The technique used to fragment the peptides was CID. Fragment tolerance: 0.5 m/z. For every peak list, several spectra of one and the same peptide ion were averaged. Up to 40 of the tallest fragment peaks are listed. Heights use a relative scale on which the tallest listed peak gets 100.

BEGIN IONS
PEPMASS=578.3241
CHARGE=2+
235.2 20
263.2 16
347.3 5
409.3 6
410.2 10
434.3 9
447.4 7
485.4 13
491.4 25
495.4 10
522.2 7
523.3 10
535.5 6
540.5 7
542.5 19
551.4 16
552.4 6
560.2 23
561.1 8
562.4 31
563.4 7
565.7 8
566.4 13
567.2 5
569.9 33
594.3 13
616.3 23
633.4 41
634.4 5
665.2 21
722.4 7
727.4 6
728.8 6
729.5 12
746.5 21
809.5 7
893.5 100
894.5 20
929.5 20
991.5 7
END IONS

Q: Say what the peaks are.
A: 347.3 (y3) | 434.3 (y4) | 491.4 (y5) | 562.4 (y6) | 633.4 (y7) | 746.5 (y8) | 893.5 (y9) | 447.4 (y9²⁺) | 263.2 (b2) | 410.2 (b3) | 523.3 (b4) | 594.3 (b5) | 722.4 (b7) | 809.5 (b8) | 616.3 (y7-NH3) | 729.5 (y8-NH3) | 991.5 (b10-H2O) | 235.2 (a2) | 495.4 (a4) | 566.4 (a5) | 563.4 (y6+i) | 634.4 (y7+i) | 894.5 (y9+i)

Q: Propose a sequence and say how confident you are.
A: YVFLAAGSSLK
Confidence in the match: 0.99

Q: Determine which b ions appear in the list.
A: b2, b3, b4, b5, b7 and b8.

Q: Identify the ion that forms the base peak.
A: Ion y9 is the peak at m/z 893.5: the last 9 residues (FLAAGSSLK), charge 1+.